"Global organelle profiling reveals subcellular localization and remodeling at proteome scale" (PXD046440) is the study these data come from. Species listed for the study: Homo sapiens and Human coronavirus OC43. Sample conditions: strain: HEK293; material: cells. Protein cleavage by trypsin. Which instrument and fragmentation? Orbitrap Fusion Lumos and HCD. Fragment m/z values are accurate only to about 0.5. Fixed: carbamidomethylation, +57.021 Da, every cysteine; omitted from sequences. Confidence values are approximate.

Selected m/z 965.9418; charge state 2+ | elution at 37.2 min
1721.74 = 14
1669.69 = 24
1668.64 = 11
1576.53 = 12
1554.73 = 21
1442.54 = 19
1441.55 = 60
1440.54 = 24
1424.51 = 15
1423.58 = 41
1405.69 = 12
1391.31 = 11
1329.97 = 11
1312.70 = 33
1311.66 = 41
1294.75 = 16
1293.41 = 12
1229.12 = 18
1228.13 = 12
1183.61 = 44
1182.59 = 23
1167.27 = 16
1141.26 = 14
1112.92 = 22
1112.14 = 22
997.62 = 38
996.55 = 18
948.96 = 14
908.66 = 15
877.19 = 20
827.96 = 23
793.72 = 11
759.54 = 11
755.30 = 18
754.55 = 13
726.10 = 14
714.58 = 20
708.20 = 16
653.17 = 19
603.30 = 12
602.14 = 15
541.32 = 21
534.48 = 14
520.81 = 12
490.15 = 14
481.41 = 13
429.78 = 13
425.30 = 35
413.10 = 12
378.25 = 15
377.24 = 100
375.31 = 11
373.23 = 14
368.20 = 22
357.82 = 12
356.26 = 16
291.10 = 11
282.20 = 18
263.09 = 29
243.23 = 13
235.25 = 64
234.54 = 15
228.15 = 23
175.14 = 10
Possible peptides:
#1 YVNLEEADNQ(deam)TLDSYR: 50%
#2 YVNLEEADN(deam)QTLDSYR: 35%
#3 YVNLEEADNQTLDSYR via the M+1 peak: 5%
Protein: Dual specificity protein kinase TTK (TTK, P33981)
Location: 554-569
Labelled peaks for the leading candidate: 175.14 (y1) | 235.25 (a2) | 263.09 (b2) | 377.24 (b3) | 378.25 (b3 isotope) | 425.30 (y3) | 490.15 (b4) | 653.17 (y5) | 754.55 (y6) | 997.62 (y8) | 1183.61 (y10) | 1441.55 (y12) | 1442.54 (y12 isotope) | 1554.73 (y13) | 1668.64 (y14)